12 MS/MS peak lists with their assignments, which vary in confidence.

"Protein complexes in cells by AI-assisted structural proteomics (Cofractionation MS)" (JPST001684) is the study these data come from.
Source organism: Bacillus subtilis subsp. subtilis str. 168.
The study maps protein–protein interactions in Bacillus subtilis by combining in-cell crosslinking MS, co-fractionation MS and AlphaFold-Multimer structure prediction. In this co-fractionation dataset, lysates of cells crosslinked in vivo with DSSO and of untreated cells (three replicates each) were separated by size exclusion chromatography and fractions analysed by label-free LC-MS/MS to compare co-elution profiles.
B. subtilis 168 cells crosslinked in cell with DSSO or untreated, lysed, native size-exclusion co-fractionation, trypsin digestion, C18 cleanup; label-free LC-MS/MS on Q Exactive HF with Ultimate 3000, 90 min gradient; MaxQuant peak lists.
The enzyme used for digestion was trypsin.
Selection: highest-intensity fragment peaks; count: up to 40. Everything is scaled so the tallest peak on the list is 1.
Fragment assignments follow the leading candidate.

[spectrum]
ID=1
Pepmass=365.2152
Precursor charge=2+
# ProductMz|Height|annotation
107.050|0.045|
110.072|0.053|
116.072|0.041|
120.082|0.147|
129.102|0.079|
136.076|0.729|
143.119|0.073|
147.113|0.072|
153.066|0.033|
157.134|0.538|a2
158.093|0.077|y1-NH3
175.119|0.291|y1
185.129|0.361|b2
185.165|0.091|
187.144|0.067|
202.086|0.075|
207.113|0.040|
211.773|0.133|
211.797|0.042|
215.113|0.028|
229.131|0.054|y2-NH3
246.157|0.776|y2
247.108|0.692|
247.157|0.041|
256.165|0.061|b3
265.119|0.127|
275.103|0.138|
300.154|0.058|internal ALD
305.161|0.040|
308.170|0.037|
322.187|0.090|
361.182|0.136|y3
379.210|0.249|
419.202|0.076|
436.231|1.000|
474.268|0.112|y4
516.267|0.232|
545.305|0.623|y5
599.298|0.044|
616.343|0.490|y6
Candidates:
- LAALDAR [98%]

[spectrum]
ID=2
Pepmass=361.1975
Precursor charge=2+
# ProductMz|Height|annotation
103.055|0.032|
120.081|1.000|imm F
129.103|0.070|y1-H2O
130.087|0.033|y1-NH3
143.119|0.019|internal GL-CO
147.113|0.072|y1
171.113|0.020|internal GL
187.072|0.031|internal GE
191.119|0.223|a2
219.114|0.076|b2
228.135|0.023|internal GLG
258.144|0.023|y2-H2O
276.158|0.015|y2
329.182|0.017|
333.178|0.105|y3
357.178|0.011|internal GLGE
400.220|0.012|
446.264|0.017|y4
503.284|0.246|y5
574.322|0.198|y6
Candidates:
- FAGLGEK [98%]

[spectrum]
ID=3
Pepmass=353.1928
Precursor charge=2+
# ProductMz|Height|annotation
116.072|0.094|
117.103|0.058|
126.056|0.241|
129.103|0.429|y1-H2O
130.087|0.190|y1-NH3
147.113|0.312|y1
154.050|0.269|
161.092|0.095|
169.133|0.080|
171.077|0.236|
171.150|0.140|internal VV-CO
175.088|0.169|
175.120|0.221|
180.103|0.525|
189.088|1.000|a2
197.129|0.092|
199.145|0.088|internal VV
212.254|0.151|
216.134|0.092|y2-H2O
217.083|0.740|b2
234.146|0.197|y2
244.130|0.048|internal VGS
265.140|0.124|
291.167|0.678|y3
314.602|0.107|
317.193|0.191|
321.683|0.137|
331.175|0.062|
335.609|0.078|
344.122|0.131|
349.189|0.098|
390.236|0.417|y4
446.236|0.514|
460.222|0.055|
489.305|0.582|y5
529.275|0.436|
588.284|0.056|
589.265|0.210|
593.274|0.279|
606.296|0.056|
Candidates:
- SEVVGSK [90%]

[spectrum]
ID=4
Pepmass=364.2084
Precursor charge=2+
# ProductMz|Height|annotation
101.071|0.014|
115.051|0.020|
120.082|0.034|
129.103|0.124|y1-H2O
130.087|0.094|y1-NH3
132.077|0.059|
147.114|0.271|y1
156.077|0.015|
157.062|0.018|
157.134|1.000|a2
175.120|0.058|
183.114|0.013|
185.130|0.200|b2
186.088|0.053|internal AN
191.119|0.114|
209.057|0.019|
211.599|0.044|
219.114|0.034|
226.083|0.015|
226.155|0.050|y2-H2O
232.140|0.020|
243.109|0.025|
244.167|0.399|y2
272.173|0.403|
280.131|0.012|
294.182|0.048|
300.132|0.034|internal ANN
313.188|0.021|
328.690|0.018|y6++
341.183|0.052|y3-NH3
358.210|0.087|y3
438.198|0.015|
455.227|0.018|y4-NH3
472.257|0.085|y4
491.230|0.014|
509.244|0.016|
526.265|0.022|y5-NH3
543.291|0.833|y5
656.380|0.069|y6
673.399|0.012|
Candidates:
- ALANNPK [99%]

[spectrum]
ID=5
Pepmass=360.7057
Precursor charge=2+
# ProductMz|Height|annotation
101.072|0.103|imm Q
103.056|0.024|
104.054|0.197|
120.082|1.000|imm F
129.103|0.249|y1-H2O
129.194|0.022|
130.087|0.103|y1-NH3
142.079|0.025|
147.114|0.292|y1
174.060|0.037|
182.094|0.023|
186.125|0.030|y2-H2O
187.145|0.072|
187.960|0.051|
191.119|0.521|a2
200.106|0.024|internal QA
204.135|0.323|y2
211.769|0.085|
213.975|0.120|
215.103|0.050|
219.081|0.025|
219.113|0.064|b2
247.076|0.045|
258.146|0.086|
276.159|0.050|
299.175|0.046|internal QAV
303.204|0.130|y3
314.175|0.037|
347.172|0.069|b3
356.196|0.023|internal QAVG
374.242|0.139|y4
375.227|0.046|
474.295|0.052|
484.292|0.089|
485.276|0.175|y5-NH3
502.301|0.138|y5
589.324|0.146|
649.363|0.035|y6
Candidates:
- AFQAVGK [98%]

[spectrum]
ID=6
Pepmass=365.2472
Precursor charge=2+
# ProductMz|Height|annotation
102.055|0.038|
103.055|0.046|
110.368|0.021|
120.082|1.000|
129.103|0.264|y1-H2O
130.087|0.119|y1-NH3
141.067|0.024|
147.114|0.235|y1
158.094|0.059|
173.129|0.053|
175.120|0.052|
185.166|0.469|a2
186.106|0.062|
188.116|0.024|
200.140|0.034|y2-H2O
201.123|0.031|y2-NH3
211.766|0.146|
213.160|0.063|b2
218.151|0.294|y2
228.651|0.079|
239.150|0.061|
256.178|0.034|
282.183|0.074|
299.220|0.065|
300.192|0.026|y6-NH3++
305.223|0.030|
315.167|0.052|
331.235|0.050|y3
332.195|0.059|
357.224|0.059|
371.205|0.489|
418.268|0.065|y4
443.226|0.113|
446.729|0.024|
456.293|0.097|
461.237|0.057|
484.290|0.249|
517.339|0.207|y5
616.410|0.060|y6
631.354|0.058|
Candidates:
- LVVSIAK [95%]

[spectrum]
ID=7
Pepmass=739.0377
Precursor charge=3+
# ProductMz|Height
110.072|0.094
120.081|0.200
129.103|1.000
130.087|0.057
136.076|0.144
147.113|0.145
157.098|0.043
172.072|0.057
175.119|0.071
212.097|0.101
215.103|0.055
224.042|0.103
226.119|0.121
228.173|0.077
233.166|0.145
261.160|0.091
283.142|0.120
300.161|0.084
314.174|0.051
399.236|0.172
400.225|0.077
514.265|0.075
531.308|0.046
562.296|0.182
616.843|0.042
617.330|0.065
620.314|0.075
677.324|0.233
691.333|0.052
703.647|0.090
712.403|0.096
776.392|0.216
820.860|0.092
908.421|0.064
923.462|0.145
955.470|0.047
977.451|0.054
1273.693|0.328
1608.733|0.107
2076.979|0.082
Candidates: unidentified

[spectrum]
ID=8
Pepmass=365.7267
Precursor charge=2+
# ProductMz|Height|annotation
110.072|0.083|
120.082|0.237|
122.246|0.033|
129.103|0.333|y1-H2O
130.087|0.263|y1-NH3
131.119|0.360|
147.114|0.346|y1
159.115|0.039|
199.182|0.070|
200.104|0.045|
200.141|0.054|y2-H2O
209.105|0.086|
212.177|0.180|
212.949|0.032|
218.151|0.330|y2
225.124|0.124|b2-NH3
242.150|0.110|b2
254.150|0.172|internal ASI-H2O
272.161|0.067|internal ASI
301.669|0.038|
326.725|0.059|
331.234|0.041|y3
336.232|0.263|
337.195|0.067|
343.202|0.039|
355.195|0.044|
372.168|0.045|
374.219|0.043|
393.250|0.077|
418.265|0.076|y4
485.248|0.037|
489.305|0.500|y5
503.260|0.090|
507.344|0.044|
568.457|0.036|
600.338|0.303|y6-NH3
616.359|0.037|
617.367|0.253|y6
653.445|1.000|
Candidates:
- IQASIAK [98%]

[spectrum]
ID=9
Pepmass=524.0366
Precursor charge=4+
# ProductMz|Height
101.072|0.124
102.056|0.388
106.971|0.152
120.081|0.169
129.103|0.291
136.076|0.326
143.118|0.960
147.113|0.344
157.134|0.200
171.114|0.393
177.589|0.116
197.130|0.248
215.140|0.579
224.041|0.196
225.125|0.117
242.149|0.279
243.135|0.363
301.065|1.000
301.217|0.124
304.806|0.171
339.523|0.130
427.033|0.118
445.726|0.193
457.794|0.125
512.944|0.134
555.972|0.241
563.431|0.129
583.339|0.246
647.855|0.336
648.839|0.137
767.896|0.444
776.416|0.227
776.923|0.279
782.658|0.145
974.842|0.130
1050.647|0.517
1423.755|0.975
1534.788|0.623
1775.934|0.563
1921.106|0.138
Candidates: no reliable match

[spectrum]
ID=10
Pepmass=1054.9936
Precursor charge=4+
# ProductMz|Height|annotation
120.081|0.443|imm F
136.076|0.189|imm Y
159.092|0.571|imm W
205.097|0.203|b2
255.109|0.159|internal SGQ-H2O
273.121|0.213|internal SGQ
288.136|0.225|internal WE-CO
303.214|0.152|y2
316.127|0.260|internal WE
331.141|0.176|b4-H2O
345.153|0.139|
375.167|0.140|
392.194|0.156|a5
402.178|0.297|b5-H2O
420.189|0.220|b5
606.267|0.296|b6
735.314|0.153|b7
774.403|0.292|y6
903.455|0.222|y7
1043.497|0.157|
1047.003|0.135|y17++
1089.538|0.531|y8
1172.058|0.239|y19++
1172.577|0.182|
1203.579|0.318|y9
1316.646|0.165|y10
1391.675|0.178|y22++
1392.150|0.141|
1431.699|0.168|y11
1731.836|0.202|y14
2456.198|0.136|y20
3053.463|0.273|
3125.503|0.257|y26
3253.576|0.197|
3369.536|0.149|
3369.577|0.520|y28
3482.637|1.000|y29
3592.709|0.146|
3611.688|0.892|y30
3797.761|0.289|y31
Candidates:
- FGGSAWELDEASGQYYLHLFDVTQADLNWENEEVRK [99%]

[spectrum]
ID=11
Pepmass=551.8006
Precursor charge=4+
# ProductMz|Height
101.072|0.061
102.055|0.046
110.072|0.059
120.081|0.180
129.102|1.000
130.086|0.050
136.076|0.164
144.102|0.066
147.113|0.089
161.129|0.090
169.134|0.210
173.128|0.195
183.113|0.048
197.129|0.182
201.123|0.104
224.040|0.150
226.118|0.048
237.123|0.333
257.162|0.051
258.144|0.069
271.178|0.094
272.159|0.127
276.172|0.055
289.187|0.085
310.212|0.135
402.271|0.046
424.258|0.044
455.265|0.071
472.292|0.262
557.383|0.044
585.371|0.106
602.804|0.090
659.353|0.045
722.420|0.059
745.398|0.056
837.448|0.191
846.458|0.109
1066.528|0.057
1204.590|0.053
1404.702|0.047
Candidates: unidentified

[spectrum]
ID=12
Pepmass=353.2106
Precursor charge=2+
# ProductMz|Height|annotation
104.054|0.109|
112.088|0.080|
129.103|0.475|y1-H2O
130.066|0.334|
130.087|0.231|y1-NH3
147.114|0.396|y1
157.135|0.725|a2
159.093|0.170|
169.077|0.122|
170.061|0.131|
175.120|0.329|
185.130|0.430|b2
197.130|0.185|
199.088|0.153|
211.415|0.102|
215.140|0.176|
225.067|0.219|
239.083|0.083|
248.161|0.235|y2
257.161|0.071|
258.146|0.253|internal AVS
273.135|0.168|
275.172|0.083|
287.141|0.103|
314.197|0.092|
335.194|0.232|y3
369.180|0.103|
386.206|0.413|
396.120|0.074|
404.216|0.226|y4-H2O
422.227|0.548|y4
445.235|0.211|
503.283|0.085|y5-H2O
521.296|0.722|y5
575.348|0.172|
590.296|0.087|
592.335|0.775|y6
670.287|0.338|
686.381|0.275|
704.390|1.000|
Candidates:
- LAVSSTK [98%]